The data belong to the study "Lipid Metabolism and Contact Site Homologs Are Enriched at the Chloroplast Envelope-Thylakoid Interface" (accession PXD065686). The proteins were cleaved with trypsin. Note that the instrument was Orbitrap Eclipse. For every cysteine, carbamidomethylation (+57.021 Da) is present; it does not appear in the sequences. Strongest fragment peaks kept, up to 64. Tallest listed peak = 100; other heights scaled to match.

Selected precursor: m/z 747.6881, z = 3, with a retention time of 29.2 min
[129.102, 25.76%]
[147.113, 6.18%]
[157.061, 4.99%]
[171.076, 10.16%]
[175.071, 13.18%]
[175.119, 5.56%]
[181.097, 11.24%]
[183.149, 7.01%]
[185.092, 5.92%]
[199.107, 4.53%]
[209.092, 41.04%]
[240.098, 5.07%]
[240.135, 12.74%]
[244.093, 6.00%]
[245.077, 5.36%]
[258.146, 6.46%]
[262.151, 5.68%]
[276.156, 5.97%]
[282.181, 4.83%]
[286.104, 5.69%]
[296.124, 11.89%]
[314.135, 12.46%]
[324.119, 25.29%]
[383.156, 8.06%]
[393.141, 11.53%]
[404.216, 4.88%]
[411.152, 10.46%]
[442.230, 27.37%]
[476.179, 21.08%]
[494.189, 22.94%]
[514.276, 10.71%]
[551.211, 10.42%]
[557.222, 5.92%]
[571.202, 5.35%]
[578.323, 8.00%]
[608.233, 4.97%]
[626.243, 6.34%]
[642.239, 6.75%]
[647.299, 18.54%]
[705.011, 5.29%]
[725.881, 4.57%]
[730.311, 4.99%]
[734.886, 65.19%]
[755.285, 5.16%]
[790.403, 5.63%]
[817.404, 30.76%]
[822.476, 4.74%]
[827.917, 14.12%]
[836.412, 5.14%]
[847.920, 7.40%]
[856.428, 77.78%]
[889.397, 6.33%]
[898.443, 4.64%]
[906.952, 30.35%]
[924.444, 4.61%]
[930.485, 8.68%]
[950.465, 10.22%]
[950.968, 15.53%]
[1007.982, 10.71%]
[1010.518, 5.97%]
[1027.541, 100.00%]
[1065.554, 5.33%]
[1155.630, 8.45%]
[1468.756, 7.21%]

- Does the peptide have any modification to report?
  No reportable modification.

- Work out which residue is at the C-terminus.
  It is lysine (K).

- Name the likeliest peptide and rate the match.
  EPDSTGGEPSEKPIAVNEQEK
Assignment confidence: 99%

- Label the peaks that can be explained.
  147.11: y1+; 276.16: y2+; 404.22: y3+; 647.30: y5+; 817.40: y7+; 930.49: y8+; 1027.54: y9+; 514.28: y9++; 1155.63: y10+; 578.32: y10++; 1468.76: y13+; 734.89: y13++; 827.92: y15++; 856.43: y16++; 906.95: y17++; 950.47: y18++; 1007.98: y19++; 129.10: y1-H2O+; 258.15: y2-H2O+; 1010.52: y9-NH3+; 725.88: y13-H2O++; 790.40: y14-H2O++; 847.92: y16-NH3++; 898.44: y17-NH3++; 209.09: b2-H2O+; 324.12: b3-H2O+; 411.15: b4-H2O+; 626.24: b7-H2O+; 755.29: b8-H2O+; 199.11: a2+; 314.14: a3+; 185.09: internal PS; 244.09: internal NE; 282.18: internal PIA; 442.23: internal PSEK; 950.97: y18++ 13C